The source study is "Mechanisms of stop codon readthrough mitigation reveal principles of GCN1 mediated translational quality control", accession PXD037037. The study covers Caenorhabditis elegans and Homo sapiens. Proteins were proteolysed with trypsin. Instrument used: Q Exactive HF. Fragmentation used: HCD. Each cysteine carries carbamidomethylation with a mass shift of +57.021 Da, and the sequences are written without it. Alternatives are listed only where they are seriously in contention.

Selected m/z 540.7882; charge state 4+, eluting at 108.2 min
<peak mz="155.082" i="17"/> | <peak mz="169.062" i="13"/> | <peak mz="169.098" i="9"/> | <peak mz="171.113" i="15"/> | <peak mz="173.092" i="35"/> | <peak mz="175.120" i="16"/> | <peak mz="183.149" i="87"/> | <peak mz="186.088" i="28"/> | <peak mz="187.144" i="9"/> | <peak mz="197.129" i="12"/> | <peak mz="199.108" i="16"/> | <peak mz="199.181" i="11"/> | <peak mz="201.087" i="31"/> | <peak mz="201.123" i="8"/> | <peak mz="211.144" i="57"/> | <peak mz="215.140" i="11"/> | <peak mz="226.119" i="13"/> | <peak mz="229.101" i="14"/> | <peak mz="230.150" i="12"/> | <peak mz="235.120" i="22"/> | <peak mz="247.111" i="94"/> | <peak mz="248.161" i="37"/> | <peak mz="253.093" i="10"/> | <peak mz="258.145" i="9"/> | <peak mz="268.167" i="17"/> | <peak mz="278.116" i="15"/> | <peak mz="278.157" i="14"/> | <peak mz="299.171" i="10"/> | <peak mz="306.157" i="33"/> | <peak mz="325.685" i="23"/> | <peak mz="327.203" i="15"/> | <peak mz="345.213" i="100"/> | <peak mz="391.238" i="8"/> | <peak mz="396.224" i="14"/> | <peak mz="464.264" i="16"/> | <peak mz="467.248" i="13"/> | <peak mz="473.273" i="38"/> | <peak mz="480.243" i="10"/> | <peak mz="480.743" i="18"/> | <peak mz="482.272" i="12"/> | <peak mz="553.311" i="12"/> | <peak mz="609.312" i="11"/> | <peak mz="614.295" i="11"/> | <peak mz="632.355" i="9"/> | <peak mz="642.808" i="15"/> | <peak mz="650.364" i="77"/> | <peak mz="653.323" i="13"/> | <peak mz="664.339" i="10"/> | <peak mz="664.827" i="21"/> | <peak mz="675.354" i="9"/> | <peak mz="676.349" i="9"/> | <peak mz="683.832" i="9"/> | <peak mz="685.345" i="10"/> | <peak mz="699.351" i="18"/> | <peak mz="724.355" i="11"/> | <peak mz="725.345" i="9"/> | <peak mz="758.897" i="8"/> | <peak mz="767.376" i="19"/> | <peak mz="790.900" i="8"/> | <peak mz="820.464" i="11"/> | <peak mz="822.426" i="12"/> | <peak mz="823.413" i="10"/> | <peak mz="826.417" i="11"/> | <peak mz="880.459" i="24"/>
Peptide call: LPLGQATIDHFM[+15.9949]GLPAHPTK
Match probability: 0.99
Modifications: oxidation on M12; Chemical formula: C98H154N26O27S; Precursor error: +1.8 ppm; Matched intensity: 46%; Bond coverage: 11 of 19; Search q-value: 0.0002; Protein match: glutamine synthetase (gln-6, O02225); Species: Caenorhabditis elegans; Stretches of unproven order: L1-P2, L3-Q5, T7-I8, D9-M12, T19-K20
Fragment annotation: {"y3+": 345.213, "a2+": 183.149, "y6+": 650.364, "b2+": 211.144, "y2+": 248.161, "int(PAH)": 306.157, "y6++": 325.685, "b13++": 699.351, "int(PLG)": 268.167, "y4-H2O+": 464.264, "y3-H2O+": 327.203, "int(PLGQ)": 396.224, "y2-H2O+": 230.150, "y5+": 553.311, "y4+": 482.272, "y15++": 826.417, "y8+": 820.464, "int(LGQ)": 299.171, "y6-H2O+": 632.355, "y12++": 683.832, "y14++": 790.900, "y14-CH4SO++": 758.897}